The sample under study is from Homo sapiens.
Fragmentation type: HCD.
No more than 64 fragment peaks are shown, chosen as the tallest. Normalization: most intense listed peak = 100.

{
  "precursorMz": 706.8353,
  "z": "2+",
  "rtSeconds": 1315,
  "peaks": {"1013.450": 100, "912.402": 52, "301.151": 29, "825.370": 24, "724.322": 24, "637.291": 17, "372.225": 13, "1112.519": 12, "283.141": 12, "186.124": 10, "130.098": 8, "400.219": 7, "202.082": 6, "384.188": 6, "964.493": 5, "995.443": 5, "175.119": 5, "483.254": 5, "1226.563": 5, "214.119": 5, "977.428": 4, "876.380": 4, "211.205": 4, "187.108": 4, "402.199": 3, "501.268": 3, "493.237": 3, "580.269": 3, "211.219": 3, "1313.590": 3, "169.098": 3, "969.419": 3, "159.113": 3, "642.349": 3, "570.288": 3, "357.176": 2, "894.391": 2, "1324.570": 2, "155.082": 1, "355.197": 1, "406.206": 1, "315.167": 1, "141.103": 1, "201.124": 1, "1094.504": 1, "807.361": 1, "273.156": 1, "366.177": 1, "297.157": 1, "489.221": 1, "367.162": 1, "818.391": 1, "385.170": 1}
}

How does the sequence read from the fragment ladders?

The precursor's neutral mass is 1411.656 Da, given m/z 706.8353 and charge 2+.

y ladder, starting at 19.018 for water plus a proton, read from the C-terminus:
y1 175.119: +156.101 = R
y 406.206: +231.087 = possibly A + C(+57.02) (order not shown)
y 493.237: +87.031 = S
y 580.269: +87.032 = S
y 637.291: +57.022 = G
y 724.322: +87.031 = S
y 825.370: +101.048 = T
y 912.402: +87.032 = S
y 1013.450: +101.048 = T
y 1112.519: +99.069 = V
y 1226.563: +114.044 = N
y 1313.590: +87.027 = S
Intact peptide (MH+) less the final y ion: 99.07 = V

b ladder as read from the N-terminus, with a proton (1.007) as the base:
b2 187.108: +186.101 = possibly S + V (order not shown)
b3 301.151: +114.043 = N
b4 400.219: +99.068 = V
b5 501.268: +101.049 = T

Partial sequence: VSNVTSTSGSS[231.087 Da]R.

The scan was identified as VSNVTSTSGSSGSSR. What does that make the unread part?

231.087: GSS, 231.086 by calculation
Total: 1411.654 Da calculated, 1411.656 Da from the precursor.

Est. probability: 99%
Marked peaks:
159.113  a2
169.098  b2-H2O
175.119  y1
186.124  internal NV-CO
187.108  b2
201.124  internal VT
202.082  internal SN
214.119  internal NV
273.156  a3
283.141  b3-H2O
297.157  internal NVT-H2O
301.151  b3
315.167  internal NVT
372.225  a4
400.219  b4
402.199  internal SNVT
406.206  y4
483.254  b5-H2O
493.237  y5
501.268  b5
570.288  b6-H2O
580.269  y6
637.291  y7
724.322  y8
807.361  y9-H2O
825.370  y9
894.391  y10-H2O
912.402  y10
995.443  y11-H2O
1013.450  y11
1094.504  y12-H2O
1112.519  y12
1226.563  y13
1313.590  y14